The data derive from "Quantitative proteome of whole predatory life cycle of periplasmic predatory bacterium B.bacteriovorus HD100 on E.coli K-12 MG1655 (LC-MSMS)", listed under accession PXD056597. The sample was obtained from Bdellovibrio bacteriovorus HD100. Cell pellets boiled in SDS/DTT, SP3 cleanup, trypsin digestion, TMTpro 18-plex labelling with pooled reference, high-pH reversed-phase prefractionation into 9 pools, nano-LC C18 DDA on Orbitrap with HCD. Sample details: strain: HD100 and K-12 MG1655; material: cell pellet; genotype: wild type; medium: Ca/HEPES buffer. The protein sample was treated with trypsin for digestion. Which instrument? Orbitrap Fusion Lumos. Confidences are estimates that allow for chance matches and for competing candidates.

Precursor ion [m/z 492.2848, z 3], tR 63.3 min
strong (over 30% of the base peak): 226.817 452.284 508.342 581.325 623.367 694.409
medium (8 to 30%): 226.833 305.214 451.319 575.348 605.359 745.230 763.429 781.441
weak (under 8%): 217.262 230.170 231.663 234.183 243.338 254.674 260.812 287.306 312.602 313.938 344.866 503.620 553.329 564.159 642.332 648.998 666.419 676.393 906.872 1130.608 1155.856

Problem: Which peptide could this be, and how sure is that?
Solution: [TMTpro]-FEISADGK[TMTpro]
Chance of being right: 0.99
Not ruled out: none

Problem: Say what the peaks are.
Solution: 451.319: y1 | 508.342: y2 | 254.674: y2++ | 623.367: y3 | 452.284: b1 | 581.325: b2 | 694.409: b3 | 781.441: b4 | 605.359: y3-H2O | 676.393: b3-H2O | 763.429: b4-H2O | 553.329: a2 | 666.419: a3 | 305.214: whole tag

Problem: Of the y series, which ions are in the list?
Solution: y1, y2 and y3.